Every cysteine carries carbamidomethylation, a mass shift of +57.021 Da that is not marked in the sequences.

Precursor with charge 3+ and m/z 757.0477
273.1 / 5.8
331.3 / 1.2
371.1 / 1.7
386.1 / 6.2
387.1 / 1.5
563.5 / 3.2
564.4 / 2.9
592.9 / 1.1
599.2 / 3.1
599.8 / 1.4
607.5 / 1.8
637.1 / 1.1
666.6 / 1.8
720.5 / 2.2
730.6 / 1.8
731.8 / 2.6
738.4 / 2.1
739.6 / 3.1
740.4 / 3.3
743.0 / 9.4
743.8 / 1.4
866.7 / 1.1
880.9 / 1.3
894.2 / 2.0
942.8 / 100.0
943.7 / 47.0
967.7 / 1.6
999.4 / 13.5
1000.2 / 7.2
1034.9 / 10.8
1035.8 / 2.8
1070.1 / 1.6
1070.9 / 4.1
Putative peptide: (carb)-SAALPIFSSFVSNWDEATKR
Probability correct: 0.35
Next best: none close
Precursor neutral mass: 2268.121 Da
Annotation:
273.1 / 5.8 <b3+>
331.3 / 1.2 <unassigned>
371.1 / 1.7 <unassigned>
386.1 / 6.2 <b4+>
387.1 / 1.5 <b4+ iso1>
563.5 / 3.2 <unassigned>
564.4 / 2.9 <unassigned>
592.9 / 1.1 <unassigned>
599.2 / 3.1 <unassigned>
599.8 / 1.4 <unassigned>
607.5 / 1.8 <unassigned>
637.1 / 1.1 <unassigned>
666.6 / 1.8 <unassigned>
720.5 / 2.2 <y12++>
730.6 / 1.8 <unassigned>
731.8 / 2.6 <unassigned>
738.4 / 2.1 <unassigned>
739.6 / 3.1 <unassigned>
740.4 / 3.3 <unassigned>
743.0 / 9.4 <unassigned>
743.8 / 1.4 <unassigned>
866.7 / 1.1 <unassigned>
880.9 / 1.3 <unassigned>
894.2 / 2.0 <y15++>
942.8 / 100.0 <y16++>
943.7 / 47.0 <unassigned>
967.7 / 1.6 <unassigned>
999.4 / 13.5 <y17++>
1000.2 / 7.2 <unassigned>
1034.9 / 10.8 <y18++>
1035.8 / 2.8 <unassigned>
1070.1 / 1.6 <unassigned>
1070.9 / 4.1 <unassigned>

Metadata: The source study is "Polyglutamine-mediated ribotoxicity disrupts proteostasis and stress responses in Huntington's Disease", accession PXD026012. The study covers Homo sapiens and Mus musculus. Experimental condition: method: CID, ion trap MS/MS peak list (MaxQuant). The peptides result from digestion with trypsin. Fragment m/z values are accurate only to about 0.5.